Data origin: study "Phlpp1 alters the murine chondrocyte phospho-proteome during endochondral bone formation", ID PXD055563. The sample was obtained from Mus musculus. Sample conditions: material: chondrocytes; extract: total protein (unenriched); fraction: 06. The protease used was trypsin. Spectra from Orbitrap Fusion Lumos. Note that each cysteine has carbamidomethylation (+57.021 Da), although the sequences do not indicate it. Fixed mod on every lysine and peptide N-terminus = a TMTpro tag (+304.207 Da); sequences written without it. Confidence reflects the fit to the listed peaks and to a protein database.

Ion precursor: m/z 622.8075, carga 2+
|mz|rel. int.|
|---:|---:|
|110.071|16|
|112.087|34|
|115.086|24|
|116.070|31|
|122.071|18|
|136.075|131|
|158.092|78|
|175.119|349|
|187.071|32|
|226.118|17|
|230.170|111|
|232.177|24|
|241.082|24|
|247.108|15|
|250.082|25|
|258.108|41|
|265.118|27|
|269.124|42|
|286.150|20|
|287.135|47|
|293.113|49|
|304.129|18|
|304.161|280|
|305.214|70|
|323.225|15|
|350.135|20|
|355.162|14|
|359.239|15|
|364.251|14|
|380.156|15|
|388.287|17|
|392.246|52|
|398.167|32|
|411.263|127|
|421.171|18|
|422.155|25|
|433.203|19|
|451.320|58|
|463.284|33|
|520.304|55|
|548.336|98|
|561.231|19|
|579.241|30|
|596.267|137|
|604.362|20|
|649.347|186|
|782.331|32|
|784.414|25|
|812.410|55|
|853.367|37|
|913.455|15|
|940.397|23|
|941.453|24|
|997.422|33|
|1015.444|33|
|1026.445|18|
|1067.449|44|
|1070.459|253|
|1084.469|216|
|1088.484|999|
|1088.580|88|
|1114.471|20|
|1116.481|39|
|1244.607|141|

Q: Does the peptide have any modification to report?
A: No modification to report.

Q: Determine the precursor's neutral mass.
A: Take the m/z, subtract 1.00728, multiply what remains by 2, and you get 1243.600 Da.

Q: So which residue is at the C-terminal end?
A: Arginine, written R.

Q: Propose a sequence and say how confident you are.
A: SAGEYEER, probability 99%

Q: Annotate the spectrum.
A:
imm. R-NH3	112.087
imm. Y	136.075
y1-NH3+	158.092
y1+	175.119
internal AGE	258.108
y2-H2O+	286.150
y2-NH3+	287.135
y2+	304.161
cleaved tag	305.214
internal GEY	350.135
a1+	364.251
b1+	392.246
internal AGEY	421.171
internal EYE	422.155
y3+	433.203
b2+	463.284
b3+	520.304
y4-NH3+	579.241
y4+	596.267
b4+	649.347
y6+	782.331
a5+	784.414
b5+	812.410
y7+	853.367
a6+	913.455
b6+	941.453
prec+	1244.607

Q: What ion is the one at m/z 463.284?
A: The identity of the m/z 463.284 peak is b2+: the first 2 residues (SA), charge 1+.

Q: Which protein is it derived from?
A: Smoothelin (Smtn, Q921U8), residues 101 to 108.

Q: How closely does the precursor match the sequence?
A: Theoretical m/z = 622.8075, thus error = -0.1 ppm.